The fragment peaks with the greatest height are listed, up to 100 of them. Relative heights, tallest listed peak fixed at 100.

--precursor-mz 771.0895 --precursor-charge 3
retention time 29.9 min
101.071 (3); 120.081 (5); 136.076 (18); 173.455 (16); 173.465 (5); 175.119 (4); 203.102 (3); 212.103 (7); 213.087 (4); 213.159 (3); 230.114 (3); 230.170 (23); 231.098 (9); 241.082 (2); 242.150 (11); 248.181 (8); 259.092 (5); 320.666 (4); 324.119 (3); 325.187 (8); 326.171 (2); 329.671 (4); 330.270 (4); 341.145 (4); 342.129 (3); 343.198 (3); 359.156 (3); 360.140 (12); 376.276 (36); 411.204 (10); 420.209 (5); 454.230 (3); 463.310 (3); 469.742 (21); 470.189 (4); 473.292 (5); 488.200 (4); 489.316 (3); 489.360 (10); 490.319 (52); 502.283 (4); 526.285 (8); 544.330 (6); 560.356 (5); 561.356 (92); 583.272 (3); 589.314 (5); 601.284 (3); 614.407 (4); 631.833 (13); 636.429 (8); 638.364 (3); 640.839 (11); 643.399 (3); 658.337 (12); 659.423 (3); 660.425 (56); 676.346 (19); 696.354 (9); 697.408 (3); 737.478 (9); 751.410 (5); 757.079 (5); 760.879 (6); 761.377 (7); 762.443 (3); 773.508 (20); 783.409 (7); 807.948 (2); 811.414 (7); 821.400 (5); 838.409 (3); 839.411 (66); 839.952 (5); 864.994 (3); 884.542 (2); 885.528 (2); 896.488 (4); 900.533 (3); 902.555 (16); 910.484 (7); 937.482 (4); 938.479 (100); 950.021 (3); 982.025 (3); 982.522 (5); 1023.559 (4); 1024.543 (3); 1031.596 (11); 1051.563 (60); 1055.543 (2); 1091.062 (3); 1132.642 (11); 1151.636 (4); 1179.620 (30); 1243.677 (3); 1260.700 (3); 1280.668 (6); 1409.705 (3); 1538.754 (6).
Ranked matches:
#1 (+229.16)-GSQSSYVLQTEELVANK(+229.16) | very high
Explained intensity: 74% | Bonds covered: 14 of 16 | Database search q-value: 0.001 | From protein: Semenogelin-1 (SEMG1, P04279) | Position in protein: 189-205 | Precursor neutral mass: 2310.247 Da
Annotated peaks: 101.07 immonium Q; 136.08 immonium Y; 203.10 int(TE-CO); 212.10 int(QT-H2O); 213.09 int(TE-H2O); 213.16 int(VL); 230.11 int(QT); 230.17 intact tag; 231.10 int(TE); 241.08 int(EE-H2O); 242.15 int(LQ); 259.09 int(EE); 325.19 int(LQT-H2O); 341.15 int(QTE-H2O); 342.13 int(TEE-H2O); 343.20 int(LQT); 359.16 int(QTE); 360.14 int(TEE); 376.28 y1; 473.29 y2-NH3; 488.20 int(QTEE); 490.32 y2; 502.28 b3; 544.33 y3-NH3; 561.36 y3; 589.31 b4; 643.40 y4-NH3; 658.34 b5-H2O; 660.43 y4; 676.35 b5; 773.51 y5; 811.41 a6; 821.40 b6-H2O; 839.41 b6; 884.54 y6-H2O; 885.53 y6-NH3; 896.49 y14-H2O^2; 902.56 y6; 910.48 a7; 938.48 b7; 1031.60 y7; 1051.56 b8; 1132.64 y8; 1179.62 b9; 1243.68 y9-NH3; 1260.70 y9; 1280.67 b10; 1409.71 b11; 1538.75 b12

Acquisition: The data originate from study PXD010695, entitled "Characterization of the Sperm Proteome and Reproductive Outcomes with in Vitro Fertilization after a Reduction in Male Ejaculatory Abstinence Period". Taxon: Homo sapiens. Recorded for this sample: material: sperm from semen; clinical group: normal. Protease used: trypsin. Setup: Orbitrap Fusion, HCD.